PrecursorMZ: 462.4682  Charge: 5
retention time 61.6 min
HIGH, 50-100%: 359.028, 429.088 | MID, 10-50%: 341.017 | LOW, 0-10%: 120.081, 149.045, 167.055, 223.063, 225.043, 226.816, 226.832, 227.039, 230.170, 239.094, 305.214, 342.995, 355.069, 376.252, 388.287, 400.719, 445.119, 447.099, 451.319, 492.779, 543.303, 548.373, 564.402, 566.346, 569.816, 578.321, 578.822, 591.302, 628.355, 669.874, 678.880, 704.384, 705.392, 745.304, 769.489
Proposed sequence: (+304.21)-RSHDALTAVTSLSVDK(+304.21) (probable)
PTMs: a TMTpro tag on the N-terminus and a TMTpro tag on K16; Calculated mass: 2307.3044 Da; Mass error: +0.1 ppm; Share of listed intensity explained: 12%; Backbone bonds with an ion: 8 of 15
Fragment annotation:
* 451.319 = y1
* 578.822 = b8²⁺
* 566.346 = y2
* 669.874 = b10-H2O²⁺
* 305.214 = cleaved tag
* 628.355 = b9²⁺
* 569.816 = b8-H2O²⁺
* 543.303 = b7²⁺
* 400.719 = b4²⁺
* 492.779 = b6²⁺
* 678.880 = b10²⁺

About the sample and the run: Enzymatic digestion was performed using trypsin. MS used: Orbitrap Fusion Lumos.